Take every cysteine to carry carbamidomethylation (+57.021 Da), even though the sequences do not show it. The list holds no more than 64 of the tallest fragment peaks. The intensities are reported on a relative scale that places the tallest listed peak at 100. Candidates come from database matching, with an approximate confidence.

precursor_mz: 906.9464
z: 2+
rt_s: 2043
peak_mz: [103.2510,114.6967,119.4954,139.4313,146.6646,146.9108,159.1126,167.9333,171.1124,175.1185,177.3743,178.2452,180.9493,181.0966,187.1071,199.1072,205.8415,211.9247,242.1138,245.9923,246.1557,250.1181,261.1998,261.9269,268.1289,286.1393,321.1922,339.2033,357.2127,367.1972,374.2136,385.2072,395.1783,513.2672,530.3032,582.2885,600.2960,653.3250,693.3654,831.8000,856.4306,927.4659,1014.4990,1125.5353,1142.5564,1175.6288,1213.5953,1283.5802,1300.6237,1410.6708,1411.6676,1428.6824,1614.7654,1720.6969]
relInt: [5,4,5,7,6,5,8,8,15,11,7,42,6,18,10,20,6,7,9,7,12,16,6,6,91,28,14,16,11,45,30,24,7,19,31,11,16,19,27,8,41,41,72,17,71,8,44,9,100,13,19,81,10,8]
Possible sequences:
  (+26)-ATSVQSAQSAYYGVQAR	90%
Modifications: an acetaldehyde adduct on the N-terminus; Mass error: -1.1 ppm; Bond coverage: 14 of 16; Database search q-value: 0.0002; Measured neutral mass: 1811.878 Da
Interpreted peaks:
1300.62 → y(12)
268.13 → b(3)-H2O
1428.68 → y(13)
1014.50 → y(9)
1142.56 → y(10)
367.20 → b(4)-H2O
1213.60 → y(11)
856.43 → y(7)
927.47 → y(8)
530.30 → y(5)
374.21 → y(3)
286.14 → b(3)
693.37 → y(6)
385.21 → b(4)
199.11 → b(2)
513.27 → b(5)
1411.67 → y(13)-NH3
653.33 → b(7)-H2O
181.10 → b(2)-H2O
1125.54 → y(10)-NH3
600.30 → b(6)
171.11 → a(2)
1410.67 → y(13)-H2O
246.16 → y(2)
175.12 → y(1)
582.29 → b(6)-H2O
357.21 → a(4)
187.11 → internal-SV
1283.58 → b(12)
159.11 → internal-SV-CO

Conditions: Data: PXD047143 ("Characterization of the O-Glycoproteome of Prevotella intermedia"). The sample was obtained from Prevotella intermedia ATCC 25611 = DSM 20706. The digest was prepared with trypsin. The data come from Orbitrap Fusion Lumos.